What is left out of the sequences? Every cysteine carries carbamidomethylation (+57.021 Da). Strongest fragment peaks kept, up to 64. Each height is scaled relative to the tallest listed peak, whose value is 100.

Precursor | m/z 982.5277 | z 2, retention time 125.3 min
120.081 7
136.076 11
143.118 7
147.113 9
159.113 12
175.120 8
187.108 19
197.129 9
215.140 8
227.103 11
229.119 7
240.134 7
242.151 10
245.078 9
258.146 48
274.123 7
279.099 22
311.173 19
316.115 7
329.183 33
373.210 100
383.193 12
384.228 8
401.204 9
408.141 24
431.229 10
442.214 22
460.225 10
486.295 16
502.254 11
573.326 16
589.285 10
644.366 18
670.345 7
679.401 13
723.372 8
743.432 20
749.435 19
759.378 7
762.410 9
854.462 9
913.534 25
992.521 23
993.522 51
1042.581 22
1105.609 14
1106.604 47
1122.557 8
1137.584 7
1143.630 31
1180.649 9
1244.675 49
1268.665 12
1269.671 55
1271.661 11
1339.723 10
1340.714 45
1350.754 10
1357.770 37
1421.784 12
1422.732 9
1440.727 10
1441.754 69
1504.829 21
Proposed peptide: SVAAMFLTTEAVVASIPEK
Confidence: 0.99
Not ruled out: none
Mods: none
Monoisotopic mass: 1963.0336 Da
Mass error: +3.7 ppm
Intensity explained: 50%
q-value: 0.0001
Observed mass: 1963.041 Da
Cleavage: one end was not made by the enzyme
Identified fragments:
147.113	y1
373.210	y3
486.295	y4
573.326	y5
644.366	y6
743.432	y7
913.534	y9
1042.581	y10
1143.630	y11
1244.675	y12
1357.770	y13
1504.829	y14
187.108	b2
258.146	b3
329.183	b4
460.225	b5
1122.557	b11
240.134	b3-H2O
311.173	b4-H2O
442.214	b5-H2O
589.285	b6-H2O
159.113	a2
197.129	int. LT-H2O
215.140	int. LT
227.103	int. PE
242.151	int. VAA
274.123	int. AAM
401.204	int. TEAV
120.081	imm(F)

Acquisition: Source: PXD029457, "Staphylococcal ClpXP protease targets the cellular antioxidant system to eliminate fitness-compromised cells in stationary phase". Source organism: Staphylococcus aureus. Protein digestion was performed with trypsin. Tandem mass spectra were obtained on Orbitrap Fusion Lumos.